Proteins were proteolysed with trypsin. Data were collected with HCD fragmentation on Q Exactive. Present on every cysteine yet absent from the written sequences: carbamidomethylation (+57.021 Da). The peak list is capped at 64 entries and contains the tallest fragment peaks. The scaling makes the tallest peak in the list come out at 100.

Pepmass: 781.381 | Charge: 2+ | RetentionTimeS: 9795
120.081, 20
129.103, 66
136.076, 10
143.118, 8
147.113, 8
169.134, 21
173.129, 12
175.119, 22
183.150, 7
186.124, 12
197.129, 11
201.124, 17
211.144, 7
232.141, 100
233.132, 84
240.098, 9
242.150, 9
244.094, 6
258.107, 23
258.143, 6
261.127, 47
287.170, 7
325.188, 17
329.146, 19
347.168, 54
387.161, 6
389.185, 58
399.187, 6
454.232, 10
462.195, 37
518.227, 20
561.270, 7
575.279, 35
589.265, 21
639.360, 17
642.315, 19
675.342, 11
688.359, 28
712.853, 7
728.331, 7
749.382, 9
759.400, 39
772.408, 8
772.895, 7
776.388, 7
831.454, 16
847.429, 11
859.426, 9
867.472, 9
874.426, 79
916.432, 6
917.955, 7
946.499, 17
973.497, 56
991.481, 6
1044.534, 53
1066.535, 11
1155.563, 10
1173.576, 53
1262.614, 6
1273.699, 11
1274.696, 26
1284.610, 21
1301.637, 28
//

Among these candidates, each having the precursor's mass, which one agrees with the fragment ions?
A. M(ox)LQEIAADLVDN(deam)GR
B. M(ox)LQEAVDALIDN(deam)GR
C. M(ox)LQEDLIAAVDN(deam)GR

(B)
Matched b and y fragment ions: 11 for A, 16 for B and 12 for C.

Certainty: confident, 99%
Ion assignments:
| m/z | ion |
|---|---|
| 175.119 | y1 |
| 232.141 | y2 |
| 347.168 | y3 |
| 462.195 | y4 |
| 575.279 | y5 |
| 688.359 | y6 |
| 759.400 | y7 |
| 874.426 | y8 |
| 973.497 | y9 |
| 1044.534 | y10 |
| 1173.576 | y11 |
| 1301.637 | y12 |
| 261.127 | b2 |
| 389.185 | b3 |
| 518.227 | b4 |
| 589.265 | b5 |
| 1155.563 | y11-H2O |
| 1284.610 | y12-NH3 |
| 642.315 | y12-H2O^2+ |
| 197.129 | b2-CH4SO |
| 325.188 | b3-CH4SO |
| 454.232 | b4-CH4SO |
| 233.132 | a2 |
| 561.270 | a5 |
| 749.382 | p-CH4SO^2+ |
| 240.098 | internal-QE-H2O |
| 242.150 | internal-LQ |
| 258.107 | internal-QE |
| 329.146 | internal-QEA |